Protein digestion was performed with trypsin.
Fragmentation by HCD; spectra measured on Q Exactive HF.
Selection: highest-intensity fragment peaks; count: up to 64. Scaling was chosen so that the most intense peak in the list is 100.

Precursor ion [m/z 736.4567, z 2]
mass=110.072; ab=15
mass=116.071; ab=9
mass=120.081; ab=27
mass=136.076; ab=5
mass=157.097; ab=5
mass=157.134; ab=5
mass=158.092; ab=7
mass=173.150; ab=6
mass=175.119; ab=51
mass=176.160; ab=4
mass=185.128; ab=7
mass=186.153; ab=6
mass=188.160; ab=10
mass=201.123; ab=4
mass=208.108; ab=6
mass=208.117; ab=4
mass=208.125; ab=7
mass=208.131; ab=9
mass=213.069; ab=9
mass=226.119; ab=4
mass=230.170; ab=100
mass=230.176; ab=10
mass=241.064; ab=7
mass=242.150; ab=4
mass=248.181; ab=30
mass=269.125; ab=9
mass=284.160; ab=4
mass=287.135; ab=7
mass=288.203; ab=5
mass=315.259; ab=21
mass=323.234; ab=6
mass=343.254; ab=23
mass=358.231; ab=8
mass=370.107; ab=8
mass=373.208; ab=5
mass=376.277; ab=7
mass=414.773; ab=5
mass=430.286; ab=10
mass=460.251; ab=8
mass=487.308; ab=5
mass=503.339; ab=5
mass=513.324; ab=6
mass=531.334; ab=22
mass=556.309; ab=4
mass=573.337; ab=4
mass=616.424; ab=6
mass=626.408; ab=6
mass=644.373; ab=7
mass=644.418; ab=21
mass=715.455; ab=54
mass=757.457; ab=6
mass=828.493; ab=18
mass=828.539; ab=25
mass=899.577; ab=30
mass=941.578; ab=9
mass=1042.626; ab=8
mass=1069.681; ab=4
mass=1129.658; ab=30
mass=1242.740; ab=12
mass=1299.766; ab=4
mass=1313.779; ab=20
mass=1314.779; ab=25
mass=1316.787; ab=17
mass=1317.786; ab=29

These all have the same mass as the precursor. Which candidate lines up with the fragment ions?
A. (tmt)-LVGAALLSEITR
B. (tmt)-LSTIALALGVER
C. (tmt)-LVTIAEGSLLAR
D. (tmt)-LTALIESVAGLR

(tmt)-LSTIALALGVER, choice B. Counting the matched b and y ions gives 3 for A, 17 for B, 4 for C and 4 for D.

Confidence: almost certain
Annotation:
- 157.097: int GV
- 157.134: int IA-CO
- 158.092: y1-NH3
- 175.119: y1
- 185.128: int IA
- 230.170: whole tag
- 242.150: int ALG
- 287.135: y2-NH3
- 315.259: a1
- 343.254: b1
- 373.208: int STIA
- 430.286: b2
- 460.251: y4
- 503.339: a3
- 513.324: b3-H2O
- 531.334: b3
- 556.309: y5-NH3
- 573.337: y5
- 616.424: a4
- 626.408: b4-H2O
- 644.373: y6
- 644.418: b4
- 715.455: b5
- 757.457: y7
- 828.493: y8
- 828.539: b6
- 899.577: b7
- 941.578: y9
- 1042.626: y10
- 1069.681: b9
- 1129.658: y11